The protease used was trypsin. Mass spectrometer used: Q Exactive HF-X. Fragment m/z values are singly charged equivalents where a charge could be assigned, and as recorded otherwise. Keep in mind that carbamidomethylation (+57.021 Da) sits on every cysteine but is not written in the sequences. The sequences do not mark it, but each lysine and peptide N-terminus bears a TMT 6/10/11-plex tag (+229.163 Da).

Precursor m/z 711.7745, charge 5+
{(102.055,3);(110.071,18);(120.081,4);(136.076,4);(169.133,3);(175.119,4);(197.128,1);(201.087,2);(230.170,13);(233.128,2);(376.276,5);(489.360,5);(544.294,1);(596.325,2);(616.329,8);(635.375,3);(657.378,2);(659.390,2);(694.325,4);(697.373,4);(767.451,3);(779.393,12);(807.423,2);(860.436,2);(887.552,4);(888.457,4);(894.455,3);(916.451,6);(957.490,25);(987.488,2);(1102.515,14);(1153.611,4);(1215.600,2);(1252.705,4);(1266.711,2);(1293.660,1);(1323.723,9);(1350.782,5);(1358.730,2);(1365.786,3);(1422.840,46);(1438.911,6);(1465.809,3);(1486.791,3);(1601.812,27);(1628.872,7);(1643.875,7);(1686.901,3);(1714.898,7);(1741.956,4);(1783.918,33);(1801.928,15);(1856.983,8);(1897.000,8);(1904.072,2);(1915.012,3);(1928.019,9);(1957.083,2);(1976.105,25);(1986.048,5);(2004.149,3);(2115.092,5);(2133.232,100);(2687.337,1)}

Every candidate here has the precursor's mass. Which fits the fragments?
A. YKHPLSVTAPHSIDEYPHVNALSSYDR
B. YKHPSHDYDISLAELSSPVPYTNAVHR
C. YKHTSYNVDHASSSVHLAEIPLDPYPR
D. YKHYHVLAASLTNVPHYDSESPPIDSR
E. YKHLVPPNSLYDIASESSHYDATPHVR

Answer: B

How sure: confident, 99%
Assigned peaks:
immonium E: 102.055
immonium H: 110.071
immonium Y: 136.076
y1: 175.119
whole tag: 230.170
y6+++: 233.128
y5: 596.325
y6: 697.373
y7: 860.436
b3: 887.552
y8: 957.490
y10: 1153.611
b7: 1323.723
b8: 1486.791
b9: 1601.812
a10: 1686.901
b10: 1714.898
b11-H2O: 1783.918
b11: 1801.928
b12-H2O: 1897.000
b12: 1915.012
b13: 1986.048
b14: 2115.092